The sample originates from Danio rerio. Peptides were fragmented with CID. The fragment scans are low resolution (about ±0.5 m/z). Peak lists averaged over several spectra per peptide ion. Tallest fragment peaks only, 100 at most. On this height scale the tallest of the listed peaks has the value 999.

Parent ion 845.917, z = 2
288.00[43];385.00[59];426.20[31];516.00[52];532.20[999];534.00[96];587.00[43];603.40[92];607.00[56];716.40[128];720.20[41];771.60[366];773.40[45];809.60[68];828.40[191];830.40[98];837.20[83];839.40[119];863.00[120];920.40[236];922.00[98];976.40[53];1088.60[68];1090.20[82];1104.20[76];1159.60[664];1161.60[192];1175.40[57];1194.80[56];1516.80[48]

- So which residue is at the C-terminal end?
  R = arginine.

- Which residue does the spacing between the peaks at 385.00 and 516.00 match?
  The spacing comes out at 131.00. That corresponds to methionine (M), residue mass 131.04.

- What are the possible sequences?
  (ac)-GDAVMAEFGPAAPFLR [confident]

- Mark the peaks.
  288.00: y2
532.20: y4
603.40: y5
771.60: y7
828.40: y8
1175.40: y11
385.00: b4
516.00: b5
587.00: b6
716.40: b7
920.40: b9
1088.60: b11
1159.60: b12
1516.80: b15
837.20: precursor-H2O 2+

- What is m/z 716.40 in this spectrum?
  m/z 716.40, ion b7, the first 7 residues (GDAVMAE), charge 1+.

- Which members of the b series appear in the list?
  b4, b5, b6, b7, b9, b11, b12 and b15.

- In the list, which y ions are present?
  y2, y4, y5, y7, y8 and y11.